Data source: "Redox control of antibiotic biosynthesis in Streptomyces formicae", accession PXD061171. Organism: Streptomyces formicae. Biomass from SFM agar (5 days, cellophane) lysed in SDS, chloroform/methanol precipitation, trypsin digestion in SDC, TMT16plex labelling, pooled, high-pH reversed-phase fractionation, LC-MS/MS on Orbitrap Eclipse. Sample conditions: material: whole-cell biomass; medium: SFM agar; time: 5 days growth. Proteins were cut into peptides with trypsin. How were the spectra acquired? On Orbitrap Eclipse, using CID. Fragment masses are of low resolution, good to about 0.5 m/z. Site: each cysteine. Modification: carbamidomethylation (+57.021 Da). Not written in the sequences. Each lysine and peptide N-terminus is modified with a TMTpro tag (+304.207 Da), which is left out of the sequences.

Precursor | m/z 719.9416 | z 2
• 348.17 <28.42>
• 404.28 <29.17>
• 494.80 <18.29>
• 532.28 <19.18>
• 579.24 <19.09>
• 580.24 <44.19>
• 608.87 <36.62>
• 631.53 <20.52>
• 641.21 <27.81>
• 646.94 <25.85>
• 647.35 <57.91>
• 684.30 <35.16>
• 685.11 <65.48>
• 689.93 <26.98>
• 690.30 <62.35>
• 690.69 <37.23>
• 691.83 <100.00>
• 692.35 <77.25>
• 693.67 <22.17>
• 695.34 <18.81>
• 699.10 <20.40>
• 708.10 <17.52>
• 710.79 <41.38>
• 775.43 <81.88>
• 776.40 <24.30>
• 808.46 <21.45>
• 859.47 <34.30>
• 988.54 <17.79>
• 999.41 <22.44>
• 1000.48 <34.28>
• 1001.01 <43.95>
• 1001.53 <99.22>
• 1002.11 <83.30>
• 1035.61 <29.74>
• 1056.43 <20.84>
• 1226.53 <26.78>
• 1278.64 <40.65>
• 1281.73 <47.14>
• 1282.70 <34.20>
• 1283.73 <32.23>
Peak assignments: y2 = 580.24; y3 = 695.34; y4 = 808.46; y6 = 1035.61; b1 = 404.28; b2 = 532.28; b3 = 631.53; b5 = 859.47; b6 = 988.54; parent-H2O++ = 710.79
Top hit: VQVLDEK
Estimated confidence: good
Other contenders: none in contention
Mods: only the fixed ones
Molecular formula: C52[13C]14H113N11[15N]4O19
Monoisotopic mass: 1437.8688 Da
Precursor mass error: -0.1 ppm
Explained intensity: 18%
Backbone bonds with an ion: 6 of 6
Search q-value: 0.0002
Protein: Probable cytosol aminopeptidase (pepA, A0A291Q6F0)
Taxon: Streptomyces formicae
Stretches of unproven order: none